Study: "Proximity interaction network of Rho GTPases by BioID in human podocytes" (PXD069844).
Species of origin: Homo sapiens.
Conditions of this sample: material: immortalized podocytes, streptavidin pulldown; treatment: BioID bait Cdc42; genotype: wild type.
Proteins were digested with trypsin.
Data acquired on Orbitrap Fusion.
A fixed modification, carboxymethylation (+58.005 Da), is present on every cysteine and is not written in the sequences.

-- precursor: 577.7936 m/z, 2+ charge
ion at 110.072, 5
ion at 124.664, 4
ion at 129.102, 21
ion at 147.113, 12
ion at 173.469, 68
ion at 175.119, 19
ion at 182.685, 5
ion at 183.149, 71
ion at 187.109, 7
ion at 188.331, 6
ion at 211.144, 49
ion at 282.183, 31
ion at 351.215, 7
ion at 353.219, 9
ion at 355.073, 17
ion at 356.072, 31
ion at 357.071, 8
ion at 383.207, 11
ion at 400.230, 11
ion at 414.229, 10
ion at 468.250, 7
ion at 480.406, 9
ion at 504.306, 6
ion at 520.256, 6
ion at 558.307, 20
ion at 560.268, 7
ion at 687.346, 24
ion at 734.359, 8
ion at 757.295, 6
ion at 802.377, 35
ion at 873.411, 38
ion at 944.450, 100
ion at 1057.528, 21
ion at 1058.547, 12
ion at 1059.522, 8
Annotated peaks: y1 at 175.119; y3 at 400.230; y5 at 558.307; y6 at 687.346; y7 at 802.377; y8 at 873.411; y9 at 944.450; y10 at 1057.528; b2 at 211.144; b3 at 282.183; b4 at 353.219; b5 at 468.250; y3-NH3 at 383.207; y10-H2O++ at 520.256; a2 at 183.149
Interpretation: PLAADESAPQR
Probability: 99%
Modified residues: none
Mass error: -0.1 ppm
Share of listed intensity explained: 64%
Cleavages seen: 8 of 10
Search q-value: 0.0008
Protein match: Protein LTV1 homolog (LTV1, Q96GA3)
Location: 28-38
Neutral mass: 1153.573 Da
Termini: one end was not made by the enzyme
Residues whose order the peaks leave open: S7-A8, P9-Q10